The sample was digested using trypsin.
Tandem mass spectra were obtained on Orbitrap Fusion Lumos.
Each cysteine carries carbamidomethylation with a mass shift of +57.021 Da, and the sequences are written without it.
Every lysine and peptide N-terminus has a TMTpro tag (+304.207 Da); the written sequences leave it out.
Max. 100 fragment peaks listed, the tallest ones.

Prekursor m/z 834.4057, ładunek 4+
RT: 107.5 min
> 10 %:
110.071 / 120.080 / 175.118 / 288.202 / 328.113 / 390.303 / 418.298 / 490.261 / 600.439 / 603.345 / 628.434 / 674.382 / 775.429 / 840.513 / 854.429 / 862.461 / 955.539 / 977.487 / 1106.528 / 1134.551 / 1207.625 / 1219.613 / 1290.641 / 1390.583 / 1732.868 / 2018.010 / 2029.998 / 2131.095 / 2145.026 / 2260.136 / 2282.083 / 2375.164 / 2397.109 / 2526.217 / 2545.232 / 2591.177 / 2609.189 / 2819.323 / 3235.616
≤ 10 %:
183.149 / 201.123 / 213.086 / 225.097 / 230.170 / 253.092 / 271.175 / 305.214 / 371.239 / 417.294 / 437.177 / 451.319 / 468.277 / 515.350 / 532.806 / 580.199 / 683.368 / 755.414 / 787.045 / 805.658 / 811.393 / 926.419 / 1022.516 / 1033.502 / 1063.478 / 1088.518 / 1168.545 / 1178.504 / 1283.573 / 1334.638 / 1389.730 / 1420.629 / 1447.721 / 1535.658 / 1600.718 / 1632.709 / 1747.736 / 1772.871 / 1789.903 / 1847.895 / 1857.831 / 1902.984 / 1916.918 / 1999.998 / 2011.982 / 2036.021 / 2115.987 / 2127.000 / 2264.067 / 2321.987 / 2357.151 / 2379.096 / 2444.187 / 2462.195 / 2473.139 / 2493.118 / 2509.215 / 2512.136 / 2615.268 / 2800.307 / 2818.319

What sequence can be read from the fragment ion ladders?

The precursor sits at m/z 834.4057 with charge 4+, so the neutral mass is 3333.594 Da.

The y ladder begins at 19.018 (water plus a proton) and is read from the C-terminus:
y1 175.118: +156.100 = R
y2 288.202: +113.084 = L/I
y4 490.261: +202.059 = tentatively A + M, or D + S, order unknown
y5 603.345: +113.084 = L/I
y6 674.382: +71.037 = A
y7 775.429: +101.047 = T
y8 862.461: +87.032 = S
y9 977.487: +115.026 = D
y10 1106.528: +129.041 = E
y11 1219.613: +113.085 = L/I
y12 1334.638: +115.025 = D
y13 1447.721: +113.083 = L/I
y15 1732.868: +285.147 = tentatively E + R, or V + W, order unknown
y16 1847.895: +115.027 = D
Delta mass, final y ion to intact peptide (MH+): 1486.71 = an unassigned stretch

b series, N-terminal residue first, counted from a proton (1.007):
b1 418.298: +417.291 = L/I with the terminal +304.21
b2 515.350: +97.052 = P
b3 628.434: +113.084 = L/I
b5 840.513: +212.079 = tentatively D + P, order unknown
b6 955.539: +115.026 = D
b8 1207.625: +252.086 = tentatively D + H, order unknown
b? 2115.987: +908.362 = an unassigned stretch
b? 2473.139: +357.152 = an unassigned stretch

Given the precursor mass, the b ion at 1207.625 and the y ion at 1847.895 break bonds that are 280.09 apart: an unassigned stretch

Putting the steps together: LPL<gap 212.079>D<gap 252.086><gap 280.09>D<gap 285.147>LDLEDSTAL<gap 202.059>LR. This is not a full sequence. Each L may be isoleucine.

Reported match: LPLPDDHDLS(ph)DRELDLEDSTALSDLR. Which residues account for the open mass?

PD weighs 212.080, for the gap of 212.079.
HD weighs 252.086, for the gap of 252.086.
LS(ph) weighs 280.082, for the gap of 280.09.
RE weighs 285.144, for the gap of 285.147.
SD weighs 202.059, for the gap of 202.059.
Its calculated mass is 3333.594 Da, and the precursor gives 3333.594.

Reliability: 99%
Fragment annotation: H immonium (110.071) | y1 (175.118) | int LS (201.123) | int PD (213.086) | int DH-CO (225.097) | int DH (253.092) | y2-NH3 (271.175) | y2 (288.202) | tag ion (305.214) | int PDD (328.113) | a1 (390.303) | b1 (418.298) | y4 (490.261) | b2 (515.350) | int PDDHD (580.199) | a3 (600.439) | y5 (603.345) | b3 (628.434) | y6 (674.382) | y7 (775.429) | b5 (840.513) | y8 (862.461) | b6 (955.539) | y9 (977.487) | y10-H2O (1088.518) | y10 (1106.528) | b8 (1207.625) | y11 (1219.613) | y12 (1334.638) | b10-H3PO4 (1389.730) | y13 (1447.721) | y15 (1732.868) | b13-H3PO4 (1789.903) | y16 (1847.895) | b14-H3PO4 (1902.984) | y17-H3PO4 (1916.918) | b15-H3PO4 (2018.010) | y18-H3PO4 (2029.998) | b15 (2115.987) | b16-H3PO4 (2131.095) | y19-H3PO4 (2145.026) | b17-H3PO4 (2260.136) | y20-H3PO4 (2282.083) | b18-H3PO4 (2375.164) | y21-H3PO4 (2397.109) | b19-H3PO4 (2462.195) | b18 (2473.139) | y22-H3PO4 (2512.136) | y23-H3PO4 (2609.189) | y25-H3PO4 (2819.323)